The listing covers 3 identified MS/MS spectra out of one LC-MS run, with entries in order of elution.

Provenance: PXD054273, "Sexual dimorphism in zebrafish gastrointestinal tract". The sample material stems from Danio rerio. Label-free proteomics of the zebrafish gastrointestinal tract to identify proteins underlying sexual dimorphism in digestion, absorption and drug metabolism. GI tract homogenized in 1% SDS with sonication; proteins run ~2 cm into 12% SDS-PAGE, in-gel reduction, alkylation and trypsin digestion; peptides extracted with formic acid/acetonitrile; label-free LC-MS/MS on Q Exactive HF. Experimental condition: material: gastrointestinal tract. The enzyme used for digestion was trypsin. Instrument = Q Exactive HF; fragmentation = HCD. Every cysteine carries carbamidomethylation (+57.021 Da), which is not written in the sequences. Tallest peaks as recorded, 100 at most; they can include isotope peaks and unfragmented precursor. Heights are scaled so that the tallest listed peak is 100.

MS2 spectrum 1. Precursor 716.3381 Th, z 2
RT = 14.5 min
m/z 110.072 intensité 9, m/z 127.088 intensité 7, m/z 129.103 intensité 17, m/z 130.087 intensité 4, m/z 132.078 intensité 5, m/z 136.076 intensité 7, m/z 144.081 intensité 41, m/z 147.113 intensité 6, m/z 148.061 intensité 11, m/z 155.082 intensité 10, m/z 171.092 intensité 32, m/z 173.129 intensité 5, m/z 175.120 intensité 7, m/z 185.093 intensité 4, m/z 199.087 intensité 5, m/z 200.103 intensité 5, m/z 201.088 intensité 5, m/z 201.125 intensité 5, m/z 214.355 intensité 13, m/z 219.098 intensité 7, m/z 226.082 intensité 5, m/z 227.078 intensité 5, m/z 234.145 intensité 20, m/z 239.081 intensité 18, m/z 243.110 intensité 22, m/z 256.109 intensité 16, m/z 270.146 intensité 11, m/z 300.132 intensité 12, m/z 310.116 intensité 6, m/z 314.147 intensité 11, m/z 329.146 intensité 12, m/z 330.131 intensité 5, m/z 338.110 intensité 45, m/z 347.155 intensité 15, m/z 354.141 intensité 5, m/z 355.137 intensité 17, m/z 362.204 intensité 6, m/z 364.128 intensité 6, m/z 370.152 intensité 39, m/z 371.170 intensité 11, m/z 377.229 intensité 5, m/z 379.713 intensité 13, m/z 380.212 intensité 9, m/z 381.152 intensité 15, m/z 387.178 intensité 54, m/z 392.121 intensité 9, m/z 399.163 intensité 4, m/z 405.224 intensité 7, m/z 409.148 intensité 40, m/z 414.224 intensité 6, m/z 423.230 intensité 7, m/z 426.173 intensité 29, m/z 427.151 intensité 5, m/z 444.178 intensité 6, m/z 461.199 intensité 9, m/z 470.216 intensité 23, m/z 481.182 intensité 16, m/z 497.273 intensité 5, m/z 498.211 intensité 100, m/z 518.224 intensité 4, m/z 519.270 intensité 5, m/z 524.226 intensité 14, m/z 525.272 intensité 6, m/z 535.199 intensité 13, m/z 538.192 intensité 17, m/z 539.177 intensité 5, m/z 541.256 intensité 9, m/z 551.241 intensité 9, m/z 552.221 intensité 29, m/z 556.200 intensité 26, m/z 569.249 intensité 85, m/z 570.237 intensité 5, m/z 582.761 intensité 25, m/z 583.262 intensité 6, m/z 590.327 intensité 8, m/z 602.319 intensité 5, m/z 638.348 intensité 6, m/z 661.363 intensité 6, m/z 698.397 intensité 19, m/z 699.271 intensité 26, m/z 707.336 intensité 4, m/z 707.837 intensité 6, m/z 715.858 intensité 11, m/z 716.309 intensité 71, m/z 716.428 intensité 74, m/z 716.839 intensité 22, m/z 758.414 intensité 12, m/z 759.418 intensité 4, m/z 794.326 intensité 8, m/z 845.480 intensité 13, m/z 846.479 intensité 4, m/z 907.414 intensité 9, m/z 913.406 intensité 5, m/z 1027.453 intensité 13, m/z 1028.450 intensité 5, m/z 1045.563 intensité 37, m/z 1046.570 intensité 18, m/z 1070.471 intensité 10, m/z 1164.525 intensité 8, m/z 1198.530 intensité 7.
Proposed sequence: GPLHNCDIYQSK - high, 90%
Mods: only the fixed ones; Elemental formula: C61H94N18O20S; Share of listed intensity explained: 15%; Observed mass: 1430.662 Da
Ions assigned: 582.761 = y9^2, 234.145 = y2, 129.103 = y1-18, 1027.453 = y8, 1070.471 = b9, 155.082 = b2, 907.414 = b8, 110.072 = immonium H, 794.326 = b7, 1164.525 = y9, 136.076 = immonium Y, 127.088 = a2, 405.224 = b4, 1198.530 = b10, 147.113 = y1, 638.348 = y5, 362.204 = y3, 525.272 = y4, 707.837 = precursor-17^2, 583.262 = y9^2+i, 519.270 = b5, 913.406 = y7, 1028.450 = y8+i, 377.229 = a4, 130.087 = y1-17, 707.336 = precursor-18^2

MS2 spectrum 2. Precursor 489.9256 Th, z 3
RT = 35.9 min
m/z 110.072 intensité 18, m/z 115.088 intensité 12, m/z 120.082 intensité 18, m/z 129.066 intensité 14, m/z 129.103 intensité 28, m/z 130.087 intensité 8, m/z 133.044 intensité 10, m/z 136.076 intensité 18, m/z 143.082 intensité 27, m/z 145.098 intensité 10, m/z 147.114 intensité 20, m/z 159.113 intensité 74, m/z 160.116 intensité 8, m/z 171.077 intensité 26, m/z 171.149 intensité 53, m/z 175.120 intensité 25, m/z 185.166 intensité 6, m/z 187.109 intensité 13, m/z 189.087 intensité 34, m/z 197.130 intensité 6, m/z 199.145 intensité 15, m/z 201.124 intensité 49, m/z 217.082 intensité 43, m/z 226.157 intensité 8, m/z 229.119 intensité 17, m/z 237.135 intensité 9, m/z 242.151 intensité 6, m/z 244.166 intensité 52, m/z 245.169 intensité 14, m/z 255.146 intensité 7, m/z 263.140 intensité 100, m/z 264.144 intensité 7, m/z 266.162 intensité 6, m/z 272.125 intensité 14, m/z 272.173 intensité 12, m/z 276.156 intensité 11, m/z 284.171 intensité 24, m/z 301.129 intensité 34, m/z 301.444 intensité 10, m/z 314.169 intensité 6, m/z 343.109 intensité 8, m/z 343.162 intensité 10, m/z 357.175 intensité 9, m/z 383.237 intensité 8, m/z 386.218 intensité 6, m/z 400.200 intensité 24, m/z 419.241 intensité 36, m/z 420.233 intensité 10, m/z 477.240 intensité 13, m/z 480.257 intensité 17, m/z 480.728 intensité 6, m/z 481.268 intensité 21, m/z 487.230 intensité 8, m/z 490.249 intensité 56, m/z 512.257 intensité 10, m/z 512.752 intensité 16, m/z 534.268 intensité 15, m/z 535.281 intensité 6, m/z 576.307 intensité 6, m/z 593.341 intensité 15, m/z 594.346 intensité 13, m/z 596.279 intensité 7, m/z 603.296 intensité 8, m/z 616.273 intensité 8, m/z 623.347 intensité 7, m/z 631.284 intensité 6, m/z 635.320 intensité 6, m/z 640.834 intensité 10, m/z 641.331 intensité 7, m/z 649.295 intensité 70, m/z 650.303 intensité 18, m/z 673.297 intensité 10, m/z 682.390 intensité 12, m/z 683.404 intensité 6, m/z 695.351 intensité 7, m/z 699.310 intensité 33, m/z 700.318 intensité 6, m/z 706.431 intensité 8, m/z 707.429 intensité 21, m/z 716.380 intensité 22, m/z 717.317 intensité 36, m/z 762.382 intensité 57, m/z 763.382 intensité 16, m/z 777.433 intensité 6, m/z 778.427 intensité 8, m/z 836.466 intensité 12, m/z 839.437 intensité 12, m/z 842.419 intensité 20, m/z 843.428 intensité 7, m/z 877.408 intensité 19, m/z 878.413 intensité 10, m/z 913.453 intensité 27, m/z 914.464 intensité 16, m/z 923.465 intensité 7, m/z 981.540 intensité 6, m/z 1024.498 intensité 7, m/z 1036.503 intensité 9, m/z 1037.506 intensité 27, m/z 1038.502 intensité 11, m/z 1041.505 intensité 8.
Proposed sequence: VVDIQACADIVHK - very high, 99%
Mods: only the fixed ones; Elemental formula: C63H106N18O20S; Share of listed intensity explained: 19%; Observed mass: 1466.755 Da
Ions assigned: 171.149 = a2, 129.103 = y1-18, 913.453 = y8, 284.171 = y2, 842.419 = y7, 147.114 = y1, 110.072 = immonium H, 512.752 = y9-17^2, 914.464 = y8+i, 199.145 = b2, 593.341 = y5-18, 682.390 = y6, 512.257 = y9-18^2, 133.044 = immonium C(cam), 130.087 = y1-17, 383.237 = y3, 1041.505 = y9, 843.428 = y7+i, 1024.498 = y9-17, 635.320 = y11^2, 314.169 = b3, 266.162 = y2-18

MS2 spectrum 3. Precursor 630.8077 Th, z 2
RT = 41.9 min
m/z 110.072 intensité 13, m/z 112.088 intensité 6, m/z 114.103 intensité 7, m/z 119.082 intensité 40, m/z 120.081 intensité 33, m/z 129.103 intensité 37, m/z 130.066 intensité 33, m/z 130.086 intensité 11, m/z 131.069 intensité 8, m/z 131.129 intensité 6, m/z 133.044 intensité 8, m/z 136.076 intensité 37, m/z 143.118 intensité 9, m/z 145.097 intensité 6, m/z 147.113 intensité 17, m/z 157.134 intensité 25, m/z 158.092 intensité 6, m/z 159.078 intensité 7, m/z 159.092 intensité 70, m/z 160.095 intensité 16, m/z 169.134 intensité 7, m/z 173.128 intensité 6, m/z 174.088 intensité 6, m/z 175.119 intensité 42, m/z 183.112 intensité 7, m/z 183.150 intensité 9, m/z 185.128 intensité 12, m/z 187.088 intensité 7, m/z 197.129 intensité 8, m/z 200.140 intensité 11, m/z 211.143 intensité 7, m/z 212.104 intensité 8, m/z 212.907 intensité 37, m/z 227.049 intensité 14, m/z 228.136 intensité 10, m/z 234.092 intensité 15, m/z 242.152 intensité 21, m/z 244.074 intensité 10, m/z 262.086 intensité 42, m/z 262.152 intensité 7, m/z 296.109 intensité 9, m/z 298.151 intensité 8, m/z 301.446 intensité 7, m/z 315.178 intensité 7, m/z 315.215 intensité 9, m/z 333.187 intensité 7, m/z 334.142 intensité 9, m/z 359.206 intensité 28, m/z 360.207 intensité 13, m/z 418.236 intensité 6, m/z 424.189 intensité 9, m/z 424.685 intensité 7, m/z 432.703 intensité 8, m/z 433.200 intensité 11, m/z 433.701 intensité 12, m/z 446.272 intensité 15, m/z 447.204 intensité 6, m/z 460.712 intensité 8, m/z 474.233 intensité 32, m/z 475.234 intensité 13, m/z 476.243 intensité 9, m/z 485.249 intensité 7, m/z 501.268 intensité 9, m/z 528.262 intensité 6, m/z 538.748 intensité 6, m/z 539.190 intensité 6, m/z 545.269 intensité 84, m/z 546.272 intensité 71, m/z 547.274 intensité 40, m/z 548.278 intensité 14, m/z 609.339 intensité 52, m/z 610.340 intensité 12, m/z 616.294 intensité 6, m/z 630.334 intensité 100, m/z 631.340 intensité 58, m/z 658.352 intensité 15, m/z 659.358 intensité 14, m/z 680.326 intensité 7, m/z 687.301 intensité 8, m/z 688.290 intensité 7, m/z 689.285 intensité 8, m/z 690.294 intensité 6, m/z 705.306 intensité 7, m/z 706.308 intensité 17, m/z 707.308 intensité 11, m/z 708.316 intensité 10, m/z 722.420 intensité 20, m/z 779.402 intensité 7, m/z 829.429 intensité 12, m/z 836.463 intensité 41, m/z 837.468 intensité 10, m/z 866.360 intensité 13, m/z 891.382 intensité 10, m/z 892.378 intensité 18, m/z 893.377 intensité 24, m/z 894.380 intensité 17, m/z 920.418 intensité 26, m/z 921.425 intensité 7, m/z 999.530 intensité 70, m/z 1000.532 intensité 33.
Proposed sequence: TCYNIYLASR - very high, 99%
Mods: only the fixed ones; Elemental formula: C55H85N15O17S; Share of listed intensity explained: 25%; Observed mass: 1259.601 Da
Ions assigned: 999.530 = y8, 609.339 = y5, 262.086 = b2, 175.119 = y1, 836.463 = y7, 136.076 = immonium Y, 1000.532 = y8+i, 722.420 = y6, 446.272 = y4, 234.092 = a2, 610.340 = y5+i, 837.468 = y7+i, 244.074 = b2-18, 133.044 = immonium C(cam), 262.152 = y2, 333.187 = y3, 315.178 = y3-18, 158.092 = y1-17, 112.088 = immonium R-17, 539.190 = b4